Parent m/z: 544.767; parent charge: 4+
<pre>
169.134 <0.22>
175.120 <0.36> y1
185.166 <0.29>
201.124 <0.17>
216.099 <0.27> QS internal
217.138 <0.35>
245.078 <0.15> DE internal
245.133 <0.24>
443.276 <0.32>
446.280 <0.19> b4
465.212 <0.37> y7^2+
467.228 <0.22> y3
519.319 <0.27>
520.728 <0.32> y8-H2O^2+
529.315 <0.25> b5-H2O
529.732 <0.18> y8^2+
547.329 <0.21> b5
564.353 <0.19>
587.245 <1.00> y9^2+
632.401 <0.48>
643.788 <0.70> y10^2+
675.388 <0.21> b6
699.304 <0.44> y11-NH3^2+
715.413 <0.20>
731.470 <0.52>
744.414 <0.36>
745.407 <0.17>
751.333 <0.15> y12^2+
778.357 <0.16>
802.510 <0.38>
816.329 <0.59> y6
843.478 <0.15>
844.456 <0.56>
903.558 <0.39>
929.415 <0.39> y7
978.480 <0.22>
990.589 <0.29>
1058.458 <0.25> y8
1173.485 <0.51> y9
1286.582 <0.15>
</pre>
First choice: KLGFTQSQIDEID(-h2o)HDYER [uncertain]; or KLGFTQSQIDEIDHD(-h2o)YER [uncertain]
These differ only in where the modification sits.
Precursor neutral mass: 2175.039 Da

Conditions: Species of origin: Homo sapiens. Sample conditions: strain: HEK293T; material: cells; genotype: overexpression of Flag-tagged human RIPK1; treatment: anti-Flag pull-down of Flag-RIPK1; extract: anti-Flag immunoprecipitate, in-gel tryptic digest. The proteins were cleaved with trypsin. Tandem mass spectra were obtained on Orbitrap Fusion by means of HCD fragmentation.